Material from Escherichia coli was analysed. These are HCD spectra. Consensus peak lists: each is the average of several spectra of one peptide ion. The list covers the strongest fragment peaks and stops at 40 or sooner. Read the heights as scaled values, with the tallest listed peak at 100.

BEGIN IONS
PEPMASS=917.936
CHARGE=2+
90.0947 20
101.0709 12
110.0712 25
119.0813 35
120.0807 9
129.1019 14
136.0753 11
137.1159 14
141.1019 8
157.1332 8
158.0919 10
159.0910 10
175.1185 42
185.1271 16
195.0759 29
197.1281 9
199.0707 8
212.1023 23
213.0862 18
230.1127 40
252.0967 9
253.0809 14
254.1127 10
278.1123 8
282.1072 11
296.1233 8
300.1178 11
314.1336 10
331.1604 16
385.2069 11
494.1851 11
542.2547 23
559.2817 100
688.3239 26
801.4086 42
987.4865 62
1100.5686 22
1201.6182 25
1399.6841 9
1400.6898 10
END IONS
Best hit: TQMS(cam)ETIWLEPASER, confident
Modified residues: carbamidomethylation on S4
Chemical formula: C78H123N21O28S
Calculated mass: 1833.8567 Da
Protein's organism: Escherichia coli
Ion assignments:
imm Q	101.0709
y1-NH3+	158.0919
imm W	159.0910
y1+	175.1185
b2-H2O+	212.1023
b2-NH3+	213.0862
b2+	230.1127
y5-NH3+	542.2547
y5+	559.2817
y6+	688.3239
y7+	801.4086
y8+	987.4865
y9+	1100.5686
y10+	1201.6182